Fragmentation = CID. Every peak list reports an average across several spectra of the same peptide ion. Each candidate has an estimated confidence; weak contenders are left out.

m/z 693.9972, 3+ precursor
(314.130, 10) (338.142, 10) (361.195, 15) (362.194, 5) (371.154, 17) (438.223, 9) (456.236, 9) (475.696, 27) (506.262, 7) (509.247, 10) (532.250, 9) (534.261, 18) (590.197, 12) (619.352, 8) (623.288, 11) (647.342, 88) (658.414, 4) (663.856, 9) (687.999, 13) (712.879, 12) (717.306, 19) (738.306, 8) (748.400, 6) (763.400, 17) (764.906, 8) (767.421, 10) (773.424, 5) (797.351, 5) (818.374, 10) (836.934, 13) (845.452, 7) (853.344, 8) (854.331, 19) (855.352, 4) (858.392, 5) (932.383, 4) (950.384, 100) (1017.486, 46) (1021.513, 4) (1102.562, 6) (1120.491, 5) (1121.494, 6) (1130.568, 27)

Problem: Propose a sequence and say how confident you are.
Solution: HEAPVLPTDGLPDDFDWR
ID confidence: 99%
Next best: none in contention

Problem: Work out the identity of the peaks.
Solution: 950.384 [y7] | 647.342 [b6] | 1017.486 [b10] | 1130.568 [b11] | 475.696 [y7++] | 717.306 [y12++] | 534.261 [b5] | 371.154 [internal-PTDG] | 361.195 [y2] | 687.999 [p-H2O+++] | 590.197 [internal-PDDFD] | 623.288 [y4] | 314.130 [internal-PTD] | 509.247 [b10++] | 338.142 [b3] | 532.250 [y8++] | 853.344 [y6] | 738.306 [y5] | 619.352 [a6] | 506.262 [a5] | 845.452 [b8] | 1102.562 [a11] | 1121.494 [y9 iso1] | 1120.491 [y9] | 362.194 [y2 iso1] | 932.383 [y7-H2O]

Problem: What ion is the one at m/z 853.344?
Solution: m/z 853.344 is due to y6, that is, the last 6 residues (DDFDWR), charge 1+.

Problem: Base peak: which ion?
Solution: The ion y7 accounts for m/z 950.384: the last 7 residues (PDDFDWR), charge 1+.

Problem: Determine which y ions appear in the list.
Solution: y2, y4, y5, y6, y7, y8, y9 and y12.

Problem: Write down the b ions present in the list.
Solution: b3, b5, b6, b8, b10 and b11.